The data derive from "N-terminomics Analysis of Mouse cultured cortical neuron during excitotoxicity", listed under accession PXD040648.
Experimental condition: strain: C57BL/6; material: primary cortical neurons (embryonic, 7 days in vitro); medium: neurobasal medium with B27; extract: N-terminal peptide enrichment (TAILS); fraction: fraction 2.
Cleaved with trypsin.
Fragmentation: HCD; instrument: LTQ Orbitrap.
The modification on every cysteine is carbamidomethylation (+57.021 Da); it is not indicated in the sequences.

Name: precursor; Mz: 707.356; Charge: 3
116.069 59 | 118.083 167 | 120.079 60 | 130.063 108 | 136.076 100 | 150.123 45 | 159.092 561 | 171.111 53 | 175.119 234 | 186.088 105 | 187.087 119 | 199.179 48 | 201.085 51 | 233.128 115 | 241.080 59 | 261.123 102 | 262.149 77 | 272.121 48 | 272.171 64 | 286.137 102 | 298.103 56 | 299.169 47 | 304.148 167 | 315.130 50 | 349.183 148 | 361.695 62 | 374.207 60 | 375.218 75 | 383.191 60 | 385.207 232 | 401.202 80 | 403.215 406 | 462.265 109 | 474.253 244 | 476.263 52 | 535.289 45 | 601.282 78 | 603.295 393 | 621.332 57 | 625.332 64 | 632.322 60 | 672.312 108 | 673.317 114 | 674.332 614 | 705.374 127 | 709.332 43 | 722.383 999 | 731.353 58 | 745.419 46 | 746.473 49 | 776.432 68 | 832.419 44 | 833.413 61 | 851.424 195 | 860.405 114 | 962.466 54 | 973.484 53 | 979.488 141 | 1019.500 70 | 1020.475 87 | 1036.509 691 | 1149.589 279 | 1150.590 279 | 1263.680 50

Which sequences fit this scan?
* (me2)-DASVAEAWLLGQEPYLSSR (probable, 90%)

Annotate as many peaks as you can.
175.119  y1
262.149  y2
349.183  y3
462.265  y4
625.332  y5
722.383  y6
361.695  y6²⁺
851.424  y7
979.488  y8
1036.509  y9
1149.589  y10
401.202  b4
601.282  b6
672.312  b7
833.413  y7-H2O
962.466  y8-NH3
383.191  b4-H2O
116.069  a1
171.111  int(VA)
186.088  int(GQ)
201.085  int(AE)
233.128  int(PY-CO)
261.123  int(PY)
299.169  int(LGQ)
315.130  int(GQE)
374.207  int(PYL)
136.076  immonium Y
159.092  immonium W
1150.590  y10 M+1

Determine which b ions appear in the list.
b4, b6 and b7.

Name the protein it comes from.
Spectrin beta chain, non-erythrocytic 1 (Sptbn1, Q62261), residues 2025 to 2043.